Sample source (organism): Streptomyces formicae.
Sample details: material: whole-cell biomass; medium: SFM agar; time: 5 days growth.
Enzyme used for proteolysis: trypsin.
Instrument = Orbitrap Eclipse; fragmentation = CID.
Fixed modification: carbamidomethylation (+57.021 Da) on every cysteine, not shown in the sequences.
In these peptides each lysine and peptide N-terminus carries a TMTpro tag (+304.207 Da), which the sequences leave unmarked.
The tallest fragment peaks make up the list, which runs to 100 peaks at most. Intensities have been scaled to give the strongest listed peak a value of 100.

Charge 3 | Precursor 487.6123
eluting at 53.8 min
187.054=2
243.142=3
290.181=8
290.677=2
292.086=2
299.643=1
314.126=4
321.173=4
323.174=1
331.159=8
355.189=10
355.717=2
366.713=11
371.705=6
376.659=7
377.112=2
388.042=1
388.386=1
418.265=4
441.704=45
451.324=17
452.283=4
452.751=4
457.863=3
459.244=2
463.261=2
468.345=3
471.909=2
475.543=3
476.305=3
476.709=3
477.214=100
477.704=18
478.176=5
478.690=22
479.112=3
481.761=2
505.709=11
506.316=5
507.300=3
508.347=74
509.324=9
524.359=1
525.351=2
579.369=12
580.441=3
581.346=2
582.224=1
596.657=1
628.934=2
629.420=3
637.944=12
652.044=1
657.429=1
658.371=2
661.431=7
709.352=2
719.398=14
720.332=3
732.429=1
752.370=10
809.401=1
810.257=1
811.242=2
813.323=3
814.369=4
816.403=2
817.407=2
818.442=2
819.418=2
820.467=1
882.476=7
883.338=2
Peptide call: VDAEYAGK
Certainty: 99%
Alternatives: n/a
PTMs: only the fixed ones
Elemental formula: C53[13C]14H107N11[15N]4O20
Theoretical neutral mass: 1459.8168 Da
Error: -1.2 ppm
Explained intensity: 20%
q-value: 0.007
From protein: Hypoxanthine phosphoribosyltransferase (KY5_4450, A0A291QD12)
Position in protein: 33-40
Species: Streptomyces formicae
Neutral mass: 1459.815 Da
Fragment assignments:
- 451.324: y1
- 463.261: y6-NH3++
- 508.347: y2
- 719.398: b4